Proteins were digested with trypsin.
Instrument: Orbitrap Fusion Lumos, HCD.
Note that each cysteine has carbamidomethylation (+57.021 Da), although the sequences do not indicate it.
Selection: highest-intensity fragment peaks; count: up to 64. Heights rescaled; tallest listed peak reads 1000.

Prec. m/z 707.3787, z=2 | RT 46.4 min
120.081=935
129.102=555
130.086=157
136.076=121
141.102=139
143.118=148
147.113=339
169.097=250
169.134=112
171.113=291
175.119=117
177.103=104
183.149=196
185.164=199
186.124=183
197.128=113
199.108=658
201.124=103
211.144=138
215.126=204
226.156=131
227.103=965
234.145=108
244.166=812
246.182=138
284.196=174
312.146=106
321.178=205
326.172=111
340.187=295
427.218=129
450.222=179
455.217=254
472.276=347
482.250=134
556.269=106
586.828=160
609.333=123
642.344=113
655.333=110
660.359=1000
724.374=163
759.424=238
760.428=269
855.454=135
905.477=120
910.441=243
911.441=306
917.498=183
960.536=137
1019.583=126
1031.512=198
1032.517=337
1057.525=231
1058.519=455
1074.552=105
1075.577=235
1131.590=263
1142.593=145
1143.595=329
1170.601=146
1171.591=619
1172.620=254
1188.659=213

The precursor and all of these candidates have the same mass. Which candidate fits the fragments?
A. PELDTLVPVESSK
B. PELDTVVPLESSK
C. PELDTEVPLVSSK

B, peptide PELDTVVPLESSK. Matches among the b and y ions: 9 for A, 12 for B and 8 for C.

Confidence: 99%
Labelled peaks: y1 (147.113), y2 (234.145), y3 (321.178), y4 (450.222), y6 (660.359), y7 (759.424), y10 (1074.552), b2 (227.103), b3 (340.187), b4 (455.217), b5 (556.269), b6 (655.333), y1-18 (129.102), y1-17 (130.086), y6-18 (642.344), y10-17 (1057.525), b10-18 (1075.577), a2 (199.108), a4 (427.218)